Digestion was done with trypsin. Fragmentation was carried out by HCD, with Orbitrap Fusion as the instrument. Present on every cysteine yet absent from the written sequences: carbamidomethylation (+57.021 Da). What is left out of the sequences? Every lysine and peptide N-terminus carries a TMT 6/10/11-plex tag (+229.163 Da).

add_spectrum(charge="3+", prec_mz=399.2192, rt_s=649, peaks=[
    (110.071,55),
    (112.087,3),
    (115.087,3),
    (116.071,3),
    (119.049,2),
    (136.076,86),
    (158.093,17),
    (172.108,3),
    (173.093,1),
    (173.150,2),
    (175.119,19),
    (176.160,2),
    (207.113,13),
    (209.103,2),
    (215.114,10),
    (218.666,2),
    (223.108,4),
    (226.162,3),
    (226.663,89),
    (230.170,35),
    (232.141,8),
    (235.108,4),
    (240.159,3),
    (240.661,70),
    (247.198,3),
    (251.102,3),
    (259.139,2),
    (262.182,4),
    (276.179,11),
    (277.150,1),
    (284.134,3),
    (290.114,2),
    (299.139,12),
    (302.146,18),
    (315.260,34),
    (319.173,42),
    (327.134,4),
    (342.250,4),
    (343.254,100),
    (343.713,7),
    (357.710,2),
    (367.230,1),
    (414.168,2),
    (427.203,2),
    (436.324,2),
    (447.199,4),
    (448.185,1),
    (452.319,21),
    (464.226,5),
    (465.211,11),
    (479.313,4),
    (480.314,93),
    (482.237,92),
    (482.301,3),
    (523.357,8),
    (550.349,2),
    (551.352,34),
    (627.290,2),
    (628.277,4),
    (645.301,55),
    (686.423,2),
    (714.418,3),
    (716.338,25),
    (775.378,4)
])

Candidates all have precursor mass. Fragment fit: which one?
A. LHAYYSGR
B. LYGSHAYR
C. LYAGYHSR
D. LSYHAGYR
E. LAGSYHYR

A
Ion types: b and y; matched: 14 for A, 3 for B, 3 for C, 3 for D and 3 for E.

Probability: 99%
Assigned peaks:
- 343.254: b1
- 480.314: b2
- 482.237: y4
- 136.076: Y immonium
- 240.661: b2++
- 645.301: y5
- 110.071: H immonium
- 319.173: y3
- 230.170: whole tag
- 551.352: b3
- 315.260: a1
- 716.338: y6
- 452.319: a2
- 175.119: y1
- 302.146: y3-NH3
- 158.093: y1-NH3
- 207.113: internal AY-CO
- 299.139: internal YY-CO
- 276.179: b3++
- 465.211: y4-NH3
- 215.114: y2-NH3
- 232.141: y2
- 523.357: a3
- 464.226: y4-H2O
- 223.108: internal YS-CO
- 327.134: internal YY
- 628.277: y5-NH3
- 235.108: internal AY
- 714.418: b4
- 251.102: internal YS
- 112.087: R-NH3 immonium
- 627.290: y5-H2O
- 686.423: a4
- 427.203: y7++
- 209.103: internal HA
- 414.168: internal YYS
- 357.710: b4++